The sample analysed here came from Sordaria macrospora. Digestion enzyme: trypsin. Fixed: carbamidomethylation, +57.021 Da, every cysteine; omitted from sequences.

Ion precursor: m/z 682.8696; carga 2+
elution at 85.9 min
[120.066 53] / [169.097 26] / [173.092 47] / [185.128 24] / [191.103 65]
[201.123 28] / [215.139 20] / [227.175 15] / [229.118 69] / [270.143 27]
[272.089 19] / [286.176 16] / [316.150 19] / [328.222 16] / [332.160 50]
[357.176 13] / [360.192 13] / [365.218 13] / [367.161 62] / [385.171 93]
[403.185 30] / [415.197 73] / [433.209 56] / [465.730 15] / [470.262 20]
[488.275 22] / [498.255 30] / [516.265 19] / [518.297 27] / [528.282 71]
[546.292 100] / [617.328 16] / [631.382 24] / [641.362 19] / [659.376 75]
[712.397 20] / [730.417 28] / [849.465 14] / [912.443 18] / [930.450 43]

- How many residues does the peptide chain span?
  The peptide is 13 residues long.

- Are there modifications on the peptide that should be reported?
  No, there is none to report.

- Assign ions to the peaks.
  m/z 120.07: y1
m/z 191.10: y2
m/z 849.47: y8
m/z 229.12: b2
m/z 316.15: b3
m/z 403.19: b4
m/z 516.27: b5
m/z 173.09: y2-H2O
m/z 286.18: y3-H2O
m/z 385.17: b4-H2O
m/z 498.26: b5-H2O
m/z 930.45: b9-H2O
m/z 201.12: a2
m/z 488.28: a5
m/z 328.22: TLI internal
m/z 332.16: PAY internal
m/z 433.21: PAYT internal
m/z 546.29: PAYTL internal
m/z 659.38: PAYTLI internal

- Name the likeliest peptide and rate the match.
  LDSSIPAYTLIAT
ID confidence: 99%

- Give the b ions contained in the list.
  b2, b3, b4 and b5.

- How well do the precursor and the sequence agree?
  A theoretical m/z of 682.8690 puts the error at +0.8 ppm.